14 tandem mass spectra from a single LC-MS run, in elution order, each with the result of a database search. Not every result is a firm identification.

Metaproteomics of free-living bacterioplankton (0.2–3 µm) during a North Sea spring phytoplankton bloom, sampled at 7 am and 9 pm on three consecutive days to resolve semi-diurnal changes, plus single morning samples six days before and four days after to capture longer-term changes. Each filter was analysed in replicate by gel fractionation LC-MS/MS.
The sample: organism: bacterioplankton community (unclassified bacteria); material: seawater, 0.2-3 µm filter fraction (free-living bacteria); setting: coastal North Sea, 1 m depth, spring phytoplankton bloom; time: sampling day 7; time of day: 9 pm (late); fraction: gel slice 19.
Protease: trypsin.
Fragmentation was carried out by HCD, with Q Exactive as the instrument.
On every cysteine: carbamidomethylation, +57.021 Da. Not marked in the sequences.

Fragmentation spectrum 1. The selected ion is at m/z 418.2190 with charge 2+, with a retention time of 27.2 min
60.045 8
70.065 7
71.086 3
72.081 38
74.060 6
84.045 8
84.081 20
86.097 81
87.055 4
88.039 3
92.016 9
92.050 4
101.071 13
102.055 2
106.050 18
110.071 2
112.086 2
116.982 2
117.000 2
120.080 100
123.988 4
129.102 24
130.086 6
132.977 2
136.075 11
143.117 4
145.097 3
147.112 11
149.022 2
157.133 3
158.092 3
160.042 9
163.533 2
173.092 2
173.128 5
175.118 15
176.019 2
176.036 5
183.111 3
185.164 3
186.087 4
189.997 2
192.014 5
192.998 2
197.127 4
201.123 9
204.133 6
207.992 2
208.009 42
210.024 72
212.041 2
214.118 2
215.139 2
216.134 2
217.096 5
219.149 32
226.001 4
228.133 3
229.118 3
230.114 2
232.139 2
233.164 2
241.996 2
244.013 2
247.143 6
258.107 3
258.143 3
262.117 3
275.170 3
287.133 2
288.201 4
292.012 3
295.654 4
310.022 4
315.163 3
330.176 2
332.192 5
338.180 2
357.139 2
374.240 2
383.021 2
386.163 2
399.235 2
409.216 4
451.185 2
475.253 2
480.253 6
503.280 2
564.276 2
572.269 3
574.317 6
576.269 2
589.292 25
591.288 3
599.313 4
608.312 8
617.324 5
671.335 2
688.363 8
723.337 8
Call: FVNE[+14.0157]QGK (confidence 75%)
Neutral mass: 834.423 Da
Peak labels: {"immonium V": 72.081, "immonium Q-NH3": 84.045, "immonium K-NH3": 84.081, "immonium N": 87.055, "immonium Q": 101.071, "immonium F": 120.080, "y1-H2O": 129.102, "y1-NH3": 130.086, "y1": 147.112, "y2": 204.133, "a2": 219.149, "b2": 247.143, "y3-NH3": 315.163, "y3": 332.192, "internal NE[+14.0157]Q": 386.163, "prec-H2O++": 409.216, "y4": 475.253, "y5-NH3": 572.269, "y5": 589.292, "y6-NH3": 671.335, "y6": 688.363}

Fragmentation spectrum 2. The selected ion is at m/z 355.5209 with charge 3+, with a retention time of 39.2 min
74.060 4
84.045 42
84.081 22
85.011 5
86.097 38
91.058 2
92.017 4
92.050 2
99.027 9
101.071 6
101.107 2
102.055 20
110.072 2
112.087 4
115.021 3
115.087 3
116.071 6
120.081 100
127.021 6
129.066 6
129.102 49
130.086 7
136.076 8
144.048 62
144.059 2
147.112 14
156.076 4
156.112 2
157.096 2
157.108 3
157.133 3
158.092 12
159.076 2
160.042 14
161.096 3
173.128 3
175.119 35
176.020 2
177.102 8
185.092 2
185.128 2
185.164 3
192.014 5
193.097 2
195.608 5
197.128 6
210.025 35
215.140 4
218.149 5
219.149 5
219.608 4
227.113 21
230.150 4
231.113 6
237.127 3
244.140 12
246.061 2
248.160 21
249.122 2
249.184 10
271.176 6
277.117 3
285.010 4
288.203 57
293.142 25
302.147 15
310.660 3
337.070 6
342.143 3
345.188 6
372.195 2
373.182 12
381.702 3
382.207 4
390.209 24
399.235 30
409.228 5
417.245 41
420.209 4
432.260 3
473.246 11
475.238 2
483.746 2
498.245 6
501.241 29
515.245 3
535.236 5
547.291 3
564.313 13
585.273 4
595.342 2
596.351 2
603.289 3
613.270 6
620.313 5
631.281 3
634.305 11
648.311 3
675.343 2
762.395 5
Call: none found
Neutral mass: 1063.541 Da

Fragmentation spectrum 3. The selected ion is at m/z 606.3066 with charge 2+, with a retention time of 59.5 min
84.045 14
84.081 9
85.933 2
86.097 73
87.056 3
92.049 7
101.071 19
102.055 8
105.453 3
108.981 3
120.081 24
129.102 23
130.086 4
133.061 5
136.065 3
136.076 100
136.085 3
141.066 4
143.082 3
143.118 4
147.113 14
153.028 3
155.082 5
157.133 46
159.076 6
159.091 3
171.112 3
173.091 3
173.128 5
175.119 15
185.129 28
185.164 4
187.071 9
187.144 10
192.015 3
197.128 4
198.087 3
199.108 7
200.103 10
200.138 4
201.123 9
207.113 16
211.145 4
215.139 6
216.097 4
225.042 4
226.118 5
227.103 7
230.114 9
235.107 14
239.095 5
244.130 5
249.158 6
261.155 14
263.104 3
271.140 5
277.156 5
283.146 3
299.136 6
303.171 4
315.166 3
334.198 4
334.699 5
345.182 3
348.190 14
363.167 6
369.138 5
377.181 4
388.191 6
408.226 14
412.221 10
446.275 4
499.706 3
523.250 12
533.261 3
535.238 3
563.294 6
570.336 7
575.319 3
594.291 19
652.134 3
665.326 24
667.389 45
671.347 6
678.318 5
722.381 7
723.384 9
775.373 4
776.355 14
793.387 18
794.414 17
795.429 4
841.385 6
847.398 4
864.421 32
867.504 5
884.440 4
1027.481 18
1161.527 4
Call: ALYAQAADFNK (confidence 99%)
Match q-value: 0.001; Neutral mass: 1210.599 Da
Peak labels: {"immonium Q-NH3": 84.045, "immonium K-NH3": 84.081, "immonium L/I": 86.097, "immonium N": 87.056, "immonium Q": 101.071, "immonium F": 120.081, "y1-H2O": 129.102, "y1-NH3": 130.086, "immonium Y": 136.076, "internal AA": 143.082, "y1": 147.113, "a2": 157.133, "internal AD-CO": 159.076, "b2": 185.129, "internal AD": 187.071, "internal AQ": 200.103, "internal YA-CO": 207.113, "internal YA": 235.107, "y2-NH3": 244.130, "internal LY-CO": 249.158, "y2": 261.155, "internal DF": 263.104, "internal AQA": 271.140, "internal LY": 277.156, "b3": 348.190, "internal YAQ": 363.167, "y7-H2O++": 388.191, "y3": 408.226, "y4": 523.250, "y5": 594.291, "y6": 665.326, "b7-H2O": 671.347, "y7-H2O": 775.373, "y7-NH3": 776.355, "y7": 793.387, "y8-NH3": 847.398, "y8": 864.421, "y9": 1027.481}

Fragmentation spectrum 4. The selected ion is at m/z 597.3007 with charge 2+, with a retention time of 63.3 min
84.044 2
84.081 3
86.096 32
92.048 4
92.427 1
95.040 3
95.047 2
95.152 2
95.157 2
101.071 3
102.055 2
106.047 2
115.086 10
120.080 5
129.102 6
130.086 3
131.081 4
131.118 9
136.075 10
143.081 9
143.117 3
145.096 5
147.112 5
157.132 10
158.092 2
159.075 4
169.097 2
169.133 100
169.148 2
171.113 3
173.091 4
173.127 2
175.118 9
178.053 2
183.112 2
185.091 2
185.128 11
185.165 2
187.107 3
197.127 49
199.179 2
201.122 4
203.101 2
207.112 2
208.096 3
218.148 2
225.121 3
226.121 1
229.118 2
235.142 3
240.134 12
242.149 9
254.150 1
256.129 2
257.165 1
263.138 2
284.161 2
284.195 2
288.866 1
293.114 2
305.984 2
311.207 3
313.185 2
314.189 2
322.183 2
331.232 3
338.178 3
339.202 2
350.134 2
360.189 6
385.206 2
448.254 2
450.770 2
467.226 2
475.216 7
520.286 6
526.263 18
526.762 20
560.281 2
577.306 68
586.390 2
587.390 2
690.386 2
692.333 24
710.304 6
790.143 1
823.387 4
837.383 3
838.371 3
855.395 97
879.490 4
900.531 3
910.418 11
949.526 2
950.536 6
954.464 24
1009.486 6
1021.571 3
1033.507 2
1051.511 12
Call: none found
Neutral mass: 1192.587 Da

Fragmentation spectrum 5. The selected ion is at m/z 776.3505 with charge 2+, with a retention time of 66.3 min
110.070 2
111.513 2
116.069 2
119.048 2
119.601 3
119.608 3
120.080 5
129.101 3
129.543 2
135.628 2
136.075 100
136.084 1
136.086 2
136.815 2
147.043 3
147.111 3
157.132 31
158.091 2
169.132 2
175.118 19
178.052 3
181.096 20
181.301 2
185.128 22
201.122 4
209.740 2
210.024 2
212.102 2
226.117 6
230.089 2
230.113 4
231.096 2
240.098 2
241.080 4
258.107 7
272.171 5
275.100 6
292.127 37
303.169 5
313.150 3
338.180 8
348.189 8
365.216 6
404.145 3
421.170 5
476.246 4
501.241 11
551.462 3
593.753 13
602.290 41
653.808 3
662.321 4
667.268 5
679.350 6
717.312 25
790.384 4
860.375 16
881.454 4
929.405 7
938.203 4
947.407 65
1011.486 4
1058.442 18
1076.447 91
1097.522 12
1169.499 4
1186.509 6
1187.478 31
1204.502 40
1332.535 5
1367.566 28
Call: ALYQESE[+14.0157]DTYYR (confidence 90%)
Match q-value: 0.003; Neutral mass: 1550.686 Da
Peak labels: {"immonium Y": 136.075, "a2": 157.132, "y1-NH3": 158.091, "y1": 175.118, "b2": 185.128, "internal QE-CO": 230.113, "internal SE[+14.0157]": 231.096, "internal QE-H2O": 240.098, "internal QE": 258.107, "internal YQ": 292.127, "y2": 338.180, "b3": 348.189, "internal YQE": 421.170, "b4": 476.246, "y3": 501.241, "y9-H2O++": 593.753, "y4": 602.290, "y5": 717.312, "y6": 860.375, "y7-H2O": 929.405, "y7": 947.407, "y8-H2O": 1058.442, "y8": 1076.447, "y9-NH3": 1187.478, "y9": 1204.502, "y10": 1367.566}

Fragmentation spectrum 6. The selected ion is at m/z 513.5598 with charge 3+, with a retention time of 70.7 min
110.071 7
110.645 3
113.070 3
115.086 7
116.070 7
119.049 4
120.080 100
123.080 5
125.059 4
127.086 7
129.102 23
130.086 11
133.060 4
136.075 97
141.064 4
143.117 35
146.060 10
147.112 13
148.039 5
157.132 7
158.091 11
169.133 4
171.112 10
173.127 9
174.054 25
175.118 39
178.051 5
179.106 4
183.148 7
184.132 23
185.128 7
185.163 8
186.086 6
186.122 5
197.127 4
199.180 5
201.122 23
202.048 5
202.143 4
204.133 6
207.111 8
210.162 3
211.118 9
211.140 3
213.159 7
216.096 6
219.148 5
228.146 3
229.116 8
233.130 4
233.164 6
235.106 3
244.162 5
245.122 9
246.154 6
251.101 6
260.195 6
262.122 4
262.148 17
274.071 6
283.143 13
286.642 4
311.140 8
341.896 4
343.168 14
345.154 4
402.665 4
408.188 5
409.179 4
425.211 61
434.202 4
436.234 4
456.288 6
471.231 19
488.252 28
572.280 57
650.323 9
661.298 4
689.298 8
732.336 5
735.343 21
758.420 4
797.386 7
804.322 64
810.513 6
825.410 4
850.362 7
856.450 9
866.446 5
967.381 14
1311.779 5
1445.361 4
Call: ARDQW[+31.9898]DYFYSR (confidence 90%)
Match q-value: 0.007; Neutral mass: 1537.658 Da
Peak labels: {"immonium F": 120.080, "immonium Y": 136.075, "y1-NH3": 158.091, "y1": 175.118, "b2-NH3": 211.118, "b2": 228.146, "y2-NH3": 245.122, "internal YS": 251.101, "y2": 262.148, "y4++": 286.642, "b3": 343.168, "b5++": 345.154, "b6++": 402.665, "y3-NH3": 408.188, "y3": 425.211, "b4": 471.231, "y4": 572.280, "a5": 661.298, "b5": 689.298, "y5": 735.343, "b6": 804.322, "y6": 850.362, "b7": 967.381}

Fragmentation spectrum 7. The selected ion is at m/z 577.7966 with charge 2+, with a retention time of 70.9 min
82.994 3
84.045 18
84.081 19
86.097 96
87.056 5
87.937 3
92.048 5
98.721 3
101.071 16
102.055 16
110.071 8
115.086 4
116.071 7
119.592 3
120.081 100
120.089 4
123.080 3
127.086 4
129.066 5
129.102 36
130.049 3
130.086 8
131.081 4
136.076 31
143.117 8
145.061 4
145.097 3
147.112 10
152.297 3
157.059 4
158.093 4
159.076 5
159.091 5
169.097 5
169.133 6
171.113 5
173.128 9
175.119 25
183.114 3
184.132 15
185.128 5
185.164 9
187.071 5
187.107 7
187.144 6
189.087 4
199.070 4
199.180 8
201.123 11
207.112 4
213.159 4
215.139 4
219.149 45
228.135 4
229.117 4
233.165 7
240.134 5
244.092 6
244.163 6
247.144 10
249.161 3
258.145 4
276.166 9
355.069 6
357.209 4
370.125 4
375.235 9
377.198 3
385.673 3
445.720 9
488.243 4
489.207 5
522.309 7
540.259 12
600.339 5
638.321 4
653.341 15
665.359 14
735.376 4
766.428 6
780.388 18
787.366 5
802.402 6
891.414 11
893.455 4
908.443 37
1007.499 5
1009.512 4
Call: FVQDE[+14.0157]FVTR (confidence 90%)
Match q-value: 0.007; Neutral mass: 1153.579 Da
Peak labels: {"immonium Q-NH3": 84.045, "immonium Q": 101.071, "immonium F": 120.081, "y1-NH3": 158.093, "y1": 175.119, "a2": 219.149, "b2": 247.144, "y2": 276.166, "y3": 375.235, "y7-H2O++": 445.720, "y4": 522.309, "y5": 665.359, "y6": 780.388, "y7-NH3": 891.414, "y7": 908.443, "y8": 1007.499}

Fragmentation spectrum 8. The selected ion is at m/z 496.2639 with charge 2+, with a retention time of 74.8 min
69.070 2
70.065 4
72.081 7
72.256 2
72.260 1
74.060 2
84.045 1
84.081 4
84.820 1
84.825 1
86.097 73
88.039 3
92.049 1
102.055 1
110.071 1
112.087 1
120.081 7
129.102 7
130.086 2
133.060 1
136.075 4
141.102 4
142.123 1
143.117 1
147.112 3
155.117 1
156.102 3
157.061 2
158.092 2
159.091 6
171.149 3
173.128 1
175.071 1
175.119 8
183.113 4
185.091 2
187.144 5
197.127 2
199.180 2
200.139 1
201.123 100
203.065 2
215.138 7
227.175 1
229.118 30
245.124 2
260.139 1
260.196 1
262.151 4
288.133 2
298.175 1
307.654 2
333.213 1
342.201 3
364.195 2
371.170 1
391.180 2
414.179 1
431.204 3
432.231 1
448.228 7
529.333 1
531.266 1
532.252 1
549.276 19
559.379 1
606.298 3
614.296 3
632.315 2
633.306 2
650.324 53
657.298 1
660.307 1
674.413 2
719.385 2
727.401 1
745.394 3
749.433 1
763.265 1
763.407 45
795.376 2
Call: unassigned
Neutral mass: 990.513 Da

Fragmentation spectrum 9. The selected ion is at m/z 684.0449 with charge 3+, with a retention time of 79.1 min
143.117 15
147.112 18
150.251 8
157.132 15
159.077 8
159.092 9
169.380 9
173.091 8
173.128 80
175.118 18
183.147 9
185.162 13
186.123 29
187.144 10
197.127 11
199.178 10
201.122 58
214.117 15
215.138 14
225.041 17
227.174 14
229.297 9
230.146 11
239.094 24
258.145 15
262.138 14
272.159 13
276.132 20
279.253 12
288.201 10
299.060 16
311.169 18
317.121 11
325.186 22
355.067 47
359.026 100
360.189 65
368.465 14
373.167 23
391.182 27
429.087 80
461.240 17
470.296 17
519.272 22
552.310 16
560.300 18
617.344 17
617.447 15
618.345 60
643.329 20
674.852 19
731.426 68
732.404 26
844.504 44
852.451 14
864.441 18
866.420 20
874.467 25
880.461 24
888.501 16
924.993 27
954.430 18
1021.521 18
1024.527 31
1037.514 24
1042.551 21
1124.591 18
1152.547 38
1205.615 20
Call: SLAQGLKGDATYLIVKEDK with an M+1 precursor (confidence 99%)
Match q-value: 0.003; Neutral mass: 2049.113 Da (M+1 peak)
Peak labels: {"y1": 147.112, "a2": 173.128, "b2": 201.122, "y2": 262.138, "b3": 272.159, "y3-H2O": 373.167, "y3": 391.182, "internal IVKE": 470.296, "y4": 519.272, "b6-H2O": 552.310, "y5": 618.345, "y6": 731.426, "y7": 844.504, "b9-H2O": 852.451, "y17++": 924.993, "b11-H2O": 1024.527, "b11": 1042.551, "b12": 1205.615}

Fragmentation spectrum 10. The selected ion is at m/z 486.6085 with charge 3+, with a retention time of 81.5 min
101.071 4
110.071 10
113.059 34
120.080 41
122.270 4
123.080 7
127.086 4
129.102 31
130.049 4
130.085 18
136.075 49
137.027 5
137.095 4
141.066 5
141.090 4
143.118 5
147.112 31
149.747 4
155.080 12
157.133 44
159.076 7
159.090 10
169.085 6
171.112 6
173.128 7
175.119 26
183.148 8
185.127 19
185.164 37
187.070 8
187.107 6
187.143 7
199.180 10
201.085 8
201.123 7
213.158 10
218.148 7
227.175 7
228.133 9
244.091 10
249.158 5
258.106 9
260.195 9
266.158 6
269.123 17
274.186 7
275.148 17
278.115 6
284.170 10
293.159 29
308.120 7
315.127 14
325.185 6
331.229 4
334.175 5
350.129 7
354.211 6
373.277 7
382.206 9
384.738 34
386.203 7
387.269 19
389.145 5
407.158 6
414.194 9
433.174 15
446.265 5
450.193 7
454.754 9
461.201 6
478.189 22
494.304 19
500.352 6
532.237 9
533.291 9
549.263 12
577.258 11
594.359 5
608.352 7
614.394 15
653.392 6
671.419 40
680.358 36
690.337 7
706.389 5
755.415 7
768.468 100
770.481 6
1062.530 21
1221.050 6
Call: YGGEAVIPGNIIVR (confidence 60%); else FGGESVIPGNIIVR (confidence 40%)
Neutral mass: 1456.804 Da
Peak labels (first sequence): {"immonium Y": 136.075, "y1": 175.119, "internal GGE": 244.091, "internal GEA": 258.106, "internal PGN": 269.123, "y2": 274.186, "b3": 278.115, "internal GGEA": 315.127, "internal IPGN": 382.206, "y7++": 384.738, "y3": 387.269, "b4-H2O": 389.145, "b4": 407.158, "a5": 450.193, "b5": 478.189, "y4": 500.352, "a6": 549.263, "b6": 577.258, "internal PGNIIV": 594.359, "y5": 614.394, "y6": 671.419, "b7": 690.337, "y7": 768.468}

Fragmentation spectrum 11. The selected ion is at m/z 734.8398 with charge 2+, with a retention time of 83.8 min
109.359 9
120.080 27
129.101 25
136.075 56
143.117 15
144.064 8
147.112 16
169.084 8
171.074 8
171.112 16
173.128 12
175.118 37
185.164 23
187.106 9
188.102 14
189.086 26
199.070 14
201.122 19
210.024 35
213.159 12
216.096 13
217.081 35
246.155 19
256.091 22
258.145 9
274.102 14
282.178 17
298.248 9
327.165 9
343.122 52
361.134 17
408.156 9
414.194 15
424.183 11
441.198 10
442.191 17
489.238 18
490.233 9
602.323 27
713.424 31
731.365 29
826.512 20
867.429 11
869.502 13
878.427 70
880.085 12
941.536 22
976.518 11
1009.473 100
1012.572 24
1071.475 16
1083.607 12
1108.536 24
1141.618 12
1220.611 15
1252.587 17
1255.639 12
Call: no reliable match
Neutral mass: 1467.665 Da

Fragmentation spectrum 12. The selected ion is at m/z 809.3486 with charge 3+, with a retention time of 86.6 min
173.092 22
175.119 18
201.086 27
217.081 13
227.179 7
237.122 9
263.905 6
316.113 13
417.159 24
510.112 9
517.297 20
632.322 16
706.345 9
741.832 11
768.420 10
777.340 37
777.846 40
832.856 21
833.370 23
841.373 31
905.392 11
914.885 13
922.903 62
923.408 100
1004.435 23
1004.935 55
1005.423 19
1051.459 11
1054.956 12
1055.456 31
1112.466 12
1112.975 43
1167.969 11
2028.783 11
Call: AEDTYYQANNWASYDDWRR with an M+2 precursor (confidence 99%)
Neutral mass: 2425.024 Da (M+2 peak)
Peak labels: {"a2": 173.092, "y1": 175.119, "b2": 201.086, "internal DT": 217.081, "b3": 316.113, "b4": 417.159, "y3": 517.297, "y4": 632.322, "y11++": 741.832, "y12++": 777.340, "y12++ M+1": 777.846, "y13-NH3++": 832.856, "y13++": 841.373, "y14++": 922.903, "y14++ M+1": 923.408, "y15++": 1004.435, "y15++ M+1": 1004.935, "y8-NH3": 1051.459, "y16++": 1054.956, "y16++ M+1": 1055.456, "y17++": 1112.466, "y17++ M+1": 1112.975}

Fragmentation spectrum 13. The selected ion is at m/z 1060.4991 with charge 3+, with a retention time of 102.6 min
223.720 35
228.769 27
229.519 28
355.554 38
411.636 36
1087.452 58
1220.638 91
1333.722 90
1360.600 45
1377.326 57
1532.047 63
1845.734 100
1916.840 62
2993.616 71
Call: LRTSSTFQWLIPDSADTTATSTNCAYDR with an M+1 precursor (confidence 60%)
Neutral mass: 3178.475 Da (M+1 peak)
Peak labels: {"y9": 1087.452, "b10": 1220.638, "b11": 1333.722, "y12": 1360.600, "y17": 1845.734}

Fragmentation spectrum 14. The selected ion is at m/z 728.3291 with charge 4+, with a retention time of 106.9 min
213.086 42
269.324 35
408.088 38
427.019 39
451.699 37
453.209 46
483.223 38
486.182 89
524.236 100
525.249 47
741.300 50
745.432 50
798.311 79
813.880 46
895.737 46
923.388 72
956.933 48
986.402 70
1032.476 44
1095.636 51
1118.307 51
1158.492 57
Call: TSSTFQWLIPDSADTTATSTNCAYDR with an M+1 precursor (confidence 60%)
Neutral mass: 2909.287 Da (M+1 peak)
Peak labels: {"y3": 453.209, "internal PDSAD": 486.182, "b5": 524.236, "y6": 798.311, "y17++": 923.388, "y8": 986.402, "y10": 1158.492}